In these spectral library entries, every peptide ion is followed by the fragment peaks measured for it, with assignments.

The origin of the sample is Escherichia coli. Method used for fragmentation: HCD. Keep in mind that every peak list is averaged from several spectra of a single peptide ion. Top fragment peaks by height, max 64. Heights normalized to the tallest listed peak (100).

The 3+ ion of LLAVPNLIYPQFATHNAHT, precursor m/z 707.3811
> 110.07 -- 21 [imm(H)]
> 120.08 -- 100 [imm(F)]
> 129.10 -- 21
> 130.07 -- 11
> 136.08 -- 14 [imm(Y)]
> 143.12 -- 12
> 147.11 -- 8
> 157.13 -- 9
> 159.09 -- 35
> 165.10 -- 24
> 175.12 -- 12
> 185.13 -- 10
> 199.18 -- 49 [a2]
> 201.12 -- 23
> 212.10 -- 55
> 226.12 -- 6
> 227.18 -- 91 [b2]
> 228.13 -- 7
> 229.12 -- 25
> 259.09 -- 23
> 276.14 -- 12
> 298.21 -- 68 [b3]
> 325.19 -- 74 [internal-PNL]
> 354.17 -- 9
> 369.29 -- 8
> 372.18 -- 13
> 390.20 -- 10
> 393.25 -- 8
> 410.28 -- 10
> 438.17 -- 7
> 438.27 -- 22 [internal-PNLI]
> 458.31 -- 11
> 479.26 -- 11
> 488.25 -- 7
> 550.23 -- 15
> 562.27 -- 9 [y10(2+)]
> 573.34 -- 12
> 579.27 -- 8 [y5]
> 612.34 -- 9
> 630.36 -- 17
> 675.38 -- 23
> 680.31 -- 7 [y6]
> 731.41 -- 33
> 736.31 -- 18
> 746.42 -- 24
> 751.35 -- 7 [y7]
> 779.37 -- 11
> 798.41 -- 8
> 844.49 -- 18
> 845.49 -- 43
> 859.50 -- 17
> 883.38 -- 17
> 898.42 -- 8 [y8]
> 930.54 -- 24
> 954.41 -- 13
> 1030.57 -- 8
> 1031.57 -- 8
> 1043.62 -- 9
> 1054.50 -- 10
> 1123.53 -- 50 [y10]
> 1182.53 -- 7
> 1286.60 -- 23 [y11]
> 1295.61 -- 9
> 1399.68 -- 7 [y12]
Conf.: 99%